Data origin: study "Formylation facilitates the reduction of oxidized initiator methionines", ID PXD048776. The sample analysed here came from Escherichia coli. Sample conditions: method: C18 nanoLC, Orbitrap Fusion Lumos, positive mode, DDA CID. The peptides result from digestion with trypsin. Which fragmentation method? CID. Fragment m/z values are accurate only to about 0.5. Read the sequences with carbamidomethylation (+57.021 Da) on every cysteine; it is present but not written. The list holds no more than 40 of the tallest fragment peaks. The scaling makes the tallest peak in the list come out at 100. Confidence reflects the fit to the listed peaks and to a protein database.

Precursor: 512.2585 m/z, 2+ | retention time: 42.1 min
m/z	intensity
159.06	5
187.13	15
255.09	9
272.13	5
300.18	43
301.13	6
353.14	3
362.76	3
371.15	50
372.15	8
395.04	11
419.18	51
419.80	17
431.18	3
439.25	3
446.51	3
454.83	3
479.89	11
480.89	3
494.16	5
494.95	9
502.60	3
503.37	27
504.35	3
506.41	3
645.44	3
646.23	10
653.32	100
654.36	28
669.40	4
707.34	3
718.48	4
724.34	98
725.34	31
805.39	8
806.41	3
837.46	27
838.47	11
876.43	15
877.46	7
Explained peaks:
653.32	y6
724.34	y7
419.18	y4
371.15	b4
300.18	b3
725.34	y7 isotope
654.36	y6 isotope
503.37	parent-H2O++
837.46	y8
187.13	b2
876.43	b9
838.47	y8 isotope
372.15	b4 isotope
805.39	b8
877.46	b9 isotope
272.13	a3
159.06	a2
718.48	b7
362.76	y7++
353.14	b4-H2O
454.83	y9++
806.41	b8 isotope
Top candidate: DALAPHISAE - very high
Molecular formula: C44H70N12O16
Calculated monoisotopic mass: 1022.5033 Da
Error: -0.8 ppm
Cleavages seen: 8 of 9
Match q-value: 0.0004
Protein's organism: Escherichia coli
Stretches of unproven order: P5-H6